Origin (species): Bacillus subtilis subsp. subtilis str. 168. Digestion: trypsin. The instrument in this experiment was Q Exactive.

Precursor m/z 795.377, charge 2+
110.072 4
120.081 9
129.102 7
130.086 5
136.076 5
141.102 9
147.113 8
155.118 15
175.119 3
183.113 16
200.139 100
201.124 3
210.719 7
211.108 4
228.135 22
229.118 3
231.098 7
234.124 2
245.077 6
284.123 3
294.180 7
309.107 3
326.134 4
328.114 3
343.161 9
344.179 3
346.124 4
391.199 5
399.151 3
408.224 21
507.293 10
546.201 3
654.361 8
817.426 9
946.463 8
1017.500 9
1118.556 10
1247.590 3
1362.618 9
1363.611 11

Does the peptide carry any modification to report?
No.

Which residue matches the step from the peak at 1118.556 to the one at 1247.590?
The gap is 129.034, which matches glutamate (E), residue mass 129.043.

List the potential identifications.
NIDETAEYFVNFK
P(correct): 0.99

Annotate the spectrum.
147.113 is y1 | 294.180 is y2 | 408.224 is y3 | 507.293 is y4 | 654.361 is y5 | 817.426 is y6 | 946.463 is y7 | 1017.500 is y8 | 1118.556 is y9 | 1247.590 is y10 | 1362.618 is y11 | 228.135 is b2 | 343.161 is b3 | 129.102 is y1-18 | 130.086 is y1-17 | 391.199 is y3-17 | 211.108 is b2-17 | 326.134 is b3-17 | 200.139 is a2 | 201.124 is int ID-28 | 229.118 is int ID | 231.098 is int ET | 245.077 is int DE | 328.114 is int DET-18 | 346.124 is int DET | 120.081 is imm. F | 136.076 is imm. Y | 1363.611 is y11 isotope